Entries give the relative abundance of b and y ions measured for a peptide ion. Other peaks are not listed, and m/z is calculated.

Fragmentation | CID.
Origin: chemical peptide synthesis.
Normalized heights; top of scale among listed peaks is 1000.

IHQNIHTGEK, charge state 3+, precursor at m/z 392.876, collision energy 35
147.113:145 y1
167.092:24 y3++
190.108:2 b3++
247.130:11 b4++
251.150:680 b2
276.155:31 y2
286.145:97 y5++
303.672:10 b5++
333.177:107 y3
342.687:40 y6++
372.201:290 b6++
379.209:73 b3
399.709:4 y7++
422.725:73 b7++
434.225:319 y4
451.236:68 b8++
463.738:494 y8++
493.252:164 b4
515.757:712 b9++
532.268:1000 y9++
571.283:177 y5
606.336:107 b5
684.367:25 y6
743.395:17 b6
798.410:25 y7

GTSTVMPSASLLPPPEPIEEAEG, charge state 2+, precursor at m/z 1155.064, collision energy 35
347.156:1 b4
405.162:1 y4
446.225:6 b5
534.204:9 y5
577.265:28 b6
647.288:1 y6
674.318:2 b7
744.341:53 y7
761.350:6 b8
832.387:19 b9
873.384:3 y8
919.419:3 b10
970.436:38 y9
1032.503:34 b11
1067.489:98 y10
1145.587:44 b12
1164.542:1000 y11
1242.640:28 b13
1277.626:56 y12
1339.693:1 b14
1390.710:5 y13
1436.745:1 b15
1477.742:33 y14
1548.779:8 y15
1565.788:31 b16
1635.811:1 y16
1662.841:1 b17
1732.864:101 y17
1775.925:15 b18
1863.904:26 y18
1904.967:5 b19
1962.973:2 y19

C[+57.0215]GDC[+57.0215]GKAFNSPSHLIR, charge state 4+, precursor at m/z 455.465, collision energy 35
175.119:100 y1
180.120:4 y4+++
201.147:83 y3++
209.131:20 y5+++
218.059:63 b2
269.677:124 y4++
270.492:68 y7+++
288.203:129 y2
308.507:27 y8+++
313.193:66 y5++
333.086:265 b3
357.530:150 y9+++
361.719:295 y6++
375.139:66 b7++
381.209:32 y10+++
401.287:334 y3
405.235:244 y7++
423.907:158 y11+++
442.914:678 y12+++
448.673:37 b8++
462.257:152 y8++
473.524:119 b13+++
493.117:51 b4
496.258:1000 y13+++
511.219:65 b14+++
534.600:760 y14+++
535.791:270 y9++
538.346:114 y4
548.913:78 b15+++
549.211:78 b10++
550.138:95 b5
553.607:388 y15+++
571.309:436 y10++
625.378:128 y5
635.357:45 y11++
641.253:31 b12++
678.233:29 b6
709.782:30 b13++
722.431:167 y6
743.883:13 y13++
749.271:20 b7
766.324:20 b14++
809.463:23 y7
829.907:6 y15++
896.339:11 b8
923.506:12 y8
1070.574:1 y9
1097.414:3 b10

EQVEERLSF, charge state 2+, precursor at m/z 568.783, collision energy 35
166.086:232 y1
253.118:727 y2
258.108:160 b2
326.177:7 y5++
357.177:126 b3
366.202:141 y3
386.185:31 b6++
390.698:14 y6++
440.232:202 y7++
442.727:33 b7++
486.219:669 b4
486.243:669 b8++
504.261:100 y8++
522.303:849 y4
615.262:93 b5
651.346:755 y5
771.363:42 b6
780.389:1000 y6
879.457:620 y7
884.447:212 b7
971.479:105 b8
1007.516:5 y8

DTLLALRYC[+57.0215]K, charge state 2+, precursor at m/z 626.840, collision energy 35
217.082:53 b2
307.143:72 y2
330.166:164 b3
370.200:17 y5++
392.240:12 b7++
405.718:59 y6++
443.250:82 b4
462.260:313 y7++
470.207:171 y3
514.287:117 b5
518.802:439 y8++
553.787:30 b9++
569.326:689 y9++
627.371:1 b6
739.392:497 y5
783.472:219 b7
810.429:1000 y6
923.513:441 y7
946.536:135 b8
1036.597:75 y8
1106.566:167 b9

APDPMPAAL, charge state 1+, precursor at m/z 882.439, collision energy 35
274.176:7 y3
284.124:40 b3
371.229:496 y4
381.177:32 b4
502.269:39 y5
512.217:550 b5
599.322:610 y6
609.270:47 b6
680.307:280 b7
714.349:103 y7
751.344:1000 b8
811.402:58 y8